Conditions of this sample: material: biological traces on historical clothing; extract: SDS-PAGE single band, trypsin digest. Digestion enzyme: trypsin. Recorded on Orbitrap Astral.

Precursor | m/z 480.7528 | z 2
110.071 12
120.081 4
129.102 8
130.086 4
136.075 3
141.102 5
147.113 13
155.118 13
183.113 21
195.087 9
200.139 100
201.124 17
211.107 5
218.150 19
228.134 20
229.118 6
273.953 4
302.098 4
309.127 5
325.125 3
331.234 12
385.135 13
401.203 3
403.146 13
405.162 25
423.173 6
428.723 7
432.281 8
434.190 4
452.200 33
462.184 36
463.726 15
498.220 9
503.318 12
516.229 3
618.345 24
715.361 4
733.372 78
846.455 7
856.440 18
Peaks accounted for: 147.113: y_1 +K | 218.150: y_2 +A | 331.234: y_3 +I | 432.281: y_4 +T | 503.318: y_5 +A | 618.345: y_6 +D | 733.372: y_7 +D | 846.455: y_8 +L | 228.134: b_2 +NL | 129.102: y_1-18 | 130.086: y_1-17 | 201.124: y_2-17 | 715.361: y_7-18 | 211.107: b_2-17 | 200.139: a_2 | 229.118: internal-LD | 302.098: internal-DDA | 401.203: internal-DATI | 403.146: internal-DDAT
Hits:
1) NLDDATIAK [0.99]
Modifications: none | Calculated mass: 959.4924 Da | Precursor mass error: -1.4 ppm | Matched intensity: 59% | Cleavages seen: 8 of 8 | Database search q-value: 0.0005 | Residues whose order the peaks leave open: none